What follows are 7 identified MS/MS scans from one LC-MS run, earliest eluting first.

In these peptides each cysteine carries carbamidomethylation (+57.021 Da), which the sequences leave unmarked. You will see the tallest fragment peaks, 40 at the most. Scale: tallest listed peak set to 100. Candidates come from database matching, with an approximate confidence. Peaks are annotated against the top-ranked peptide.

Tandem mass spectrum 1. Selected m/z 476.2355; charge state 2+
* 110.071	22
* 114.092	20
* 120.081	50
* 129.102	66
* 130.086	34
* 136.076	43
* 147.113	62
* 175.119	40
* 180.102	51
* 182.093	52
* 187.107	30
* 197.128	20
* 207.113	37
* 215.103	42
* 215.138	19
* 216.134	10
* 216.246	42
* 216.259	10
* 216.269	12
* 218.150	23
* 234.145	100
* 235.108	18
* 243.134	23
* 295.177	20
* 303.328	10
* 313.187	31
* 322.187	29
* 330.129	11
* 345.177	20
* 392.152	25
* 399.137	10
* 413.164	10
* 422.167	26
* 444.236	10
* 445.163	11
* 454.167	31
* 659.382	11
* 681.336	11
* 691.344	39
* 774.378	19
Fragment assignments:
129.102 y1-18
130.086 y1-17
147.113 y1
197.128 b2-64
218.150 y2
444.236 precursor-64^2
691.344 y6
774.378 y7-64
First choice: LM[+15.9949]MDNLAK, fairly confident, 85%
Calculated monoisotopic mass: 950.4565 Da; Matched intensity: 24%; Cleavages seen: 3 of 7; From protein: ADP-L-glycero-D-manno-heptose-6-epimerase (rfaD, B9L6V3); Protein positions: 164-171

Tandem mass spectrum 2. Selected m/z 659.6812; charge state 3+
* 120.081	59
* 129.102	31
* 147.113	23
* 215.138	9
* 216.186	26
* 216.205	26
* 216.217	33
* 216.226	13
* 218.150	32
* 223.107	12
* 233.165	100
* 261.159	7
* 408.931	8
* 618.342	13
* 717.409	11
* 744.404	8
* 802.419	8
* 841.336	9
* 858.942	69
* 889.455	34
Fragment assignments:
120.081 imm F
129.102 y1-18
147.113 y1
218.150 y2
233.165 a2
261.159 b2
618.342 y6
717.409 y7
744.404 y14^2
858.942 y16^2
889.455 y9
First choice: FINDNKDKLGDVSALEAK, fairly confident, 90%
Calculated monoisotopic mass: 1976.0215 Da; Matched intensity: 73%; Cleavages seen: 7 of 17; From protein: Chaperone protein DnaK (dnaK, B9L8Z0); Protein positions: 544-561

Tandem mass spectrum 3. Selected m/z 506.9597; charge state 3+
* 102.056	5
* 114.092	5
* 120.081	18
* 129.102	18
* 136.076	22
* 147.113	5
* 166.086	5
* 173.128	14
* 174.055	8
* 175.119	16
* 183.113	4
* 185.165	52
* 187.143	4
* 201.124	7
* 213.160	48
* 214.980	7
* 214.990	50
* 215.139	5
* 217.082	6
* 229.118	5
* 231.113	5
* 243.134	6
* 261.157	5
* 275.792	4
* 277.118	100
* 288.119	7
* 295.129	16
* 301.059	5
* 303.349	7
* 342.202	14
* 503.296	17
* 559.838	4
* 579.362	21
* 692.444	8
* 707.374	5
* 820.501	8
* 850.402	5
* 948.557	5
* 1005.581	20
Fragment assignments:
102.056 imm E
136.076 imm Y
173.128 a2
175.119 y1
183.113 b2-18
201.124 b2
288.119 int. SEA
503.296 y9^2
559.838 y10^2
579.362 y4
692.444 y5
820.501 y6
948.557 y8
1005.581 y9
First choice: LSEALGGAQIYLKR, confident, 99%
Calculated monoisotopic mass: 1517.8566 Da; Matched intensity: 28%; Cleavages seen: 8 of 13; From protein: Tryptophan synthase beta chain (trpB, B9L5T4); Protein positions: 72-85

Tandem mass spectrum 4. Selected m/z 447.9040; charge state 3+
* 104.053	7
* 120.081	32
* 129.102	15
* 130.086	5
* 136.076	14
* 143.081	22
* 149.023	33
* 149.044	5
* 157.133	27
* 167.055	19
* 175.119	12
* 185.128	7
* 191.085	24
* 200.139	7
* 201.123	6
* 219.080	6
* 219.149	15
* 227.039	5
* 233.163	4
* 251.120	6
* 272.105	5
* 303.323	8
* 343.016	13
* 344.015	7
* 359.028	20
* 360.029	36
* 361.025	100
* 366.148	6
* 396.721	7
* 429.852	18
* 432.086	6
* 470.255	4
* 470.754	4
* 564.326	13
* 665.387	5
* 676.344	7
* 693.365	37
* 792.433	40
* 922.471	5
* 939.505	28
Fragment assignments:
104.053 imm M
120.081 imm F
157.133 a2
175.119 y1
185.128 b2
366.148 int. SMF
396.721 y6^2
470.255 y7^2
470.754 y7^2 13C
564.326 y4
676.344 y5-17
693.365 y5
792.433 y6
922.471 y7-17
939.505 y7
First choice: LASMFVENFKR, confident, 99%
Calculated monoisotopic mass: 1340.6911 Da; Matched intensity: 37%; Cleavages seen: 6 of 10; From protein: Phosphoenolpyruvate carboxykinase (ATP) (pckA, B9L7B9); Protein positions: 498-508

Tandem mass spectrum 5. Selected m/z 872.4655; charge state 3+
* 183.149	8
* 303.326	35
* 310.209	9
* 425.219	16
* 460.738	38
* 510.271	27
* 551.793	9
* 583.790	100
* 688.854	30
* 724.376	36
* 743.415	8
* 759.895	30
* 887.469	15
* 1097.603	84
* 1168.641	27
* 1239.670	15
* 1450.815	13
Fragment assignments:
425.219 b8^2
460.738 b9^2
510.271 b10^2
583.790 b11^2
688.854 b13^2
724.376 b14^2
743.415 y7
759.895 b15^2
887.469 y9
1097.603 y11
1168.641 y12
1239.670 y13
First choice: RLENAGAHAVM[+15.9949]PLAAPIGSGLGVQNR, fairly confident, 90%
Calculated monoisotopic mass: 2614.3762 Da; Matched intensity: 85%; Cleavages seen: 9 of 25; From protein: Thiazole synthase (thiG, B9L7B6); Protein positions: 144-169

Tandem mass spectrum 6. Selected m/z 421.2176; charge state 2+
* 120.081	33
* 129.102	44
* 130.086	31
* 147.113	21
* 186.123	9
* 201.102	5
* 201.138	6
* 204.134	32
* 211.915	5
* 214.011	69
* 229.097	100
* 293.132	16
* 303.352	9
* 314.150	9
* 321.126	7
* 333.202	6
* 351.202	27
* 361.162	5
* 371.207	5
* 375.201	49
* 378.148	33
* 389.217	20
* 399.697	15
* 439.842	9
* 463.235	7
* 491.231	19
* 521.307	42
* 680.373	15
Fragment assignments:
120.081 imm F
129.102 y1-18
130.086 y1-17
147.113 y1
186.123 y2-18
204.134 y2
293.132 a2
321.126 b2
351.202 y3
375.201 int. GLFG
378.148 b3
463.235 a4
491.231 b4
521.307 y5
First choice: [+42.0106]-MFGLFGK, confident, 99%
Calculated monoisotopic mass: 840.4204 Da; Matched intensity: 57%; Cleavages seen: 5 of 6; From protein: Hydroxylamine reductase (hcp, B9LA15); Protein positions: 1-7

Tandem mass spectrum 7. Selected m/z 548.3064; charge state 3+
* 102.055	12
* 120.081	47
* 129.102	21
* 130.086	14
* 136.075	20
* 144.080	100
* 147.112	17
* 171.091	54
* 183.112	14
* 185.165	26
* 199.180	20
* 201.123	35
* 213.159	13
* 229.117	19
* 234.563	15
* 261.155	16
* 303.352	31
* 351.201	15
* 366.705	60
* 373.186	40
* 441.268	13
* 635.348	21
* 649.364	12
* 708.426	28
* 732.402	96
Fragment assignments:
102.055 a1
120.081 imm F
129.102 y1-18
130.086 y1-17
147.112 y1
185.165 int. VI-28
201.123 a2
213.159 int. VI
229.117 b2
261.155 y2
366.705 y6^2
373.186 int. PFQ
441.268 b4
635.348 y5
732.402 y6
First choice: EVIVIDELPFQVNK, fairly confident, 90%
Calculated monoisotopic mass: 1641.8978 Da; Matched intensity: 59%; Cleavages seen: 6 of 13; From protein: DNA gyrase subunit A (gyrA, B9L8W8); Protein positions: 250-263

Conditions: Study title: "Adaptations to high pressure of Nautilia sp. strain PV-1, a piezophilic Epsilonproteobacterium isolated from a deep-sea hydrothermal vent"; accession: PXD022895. Sample origin: Nautilia sp. PV-1. The sample: strain: PV-1; material: cells; genome: NZ_CP026530. Protein cleavage by trypsin. Source instrument: Q Exactive HF.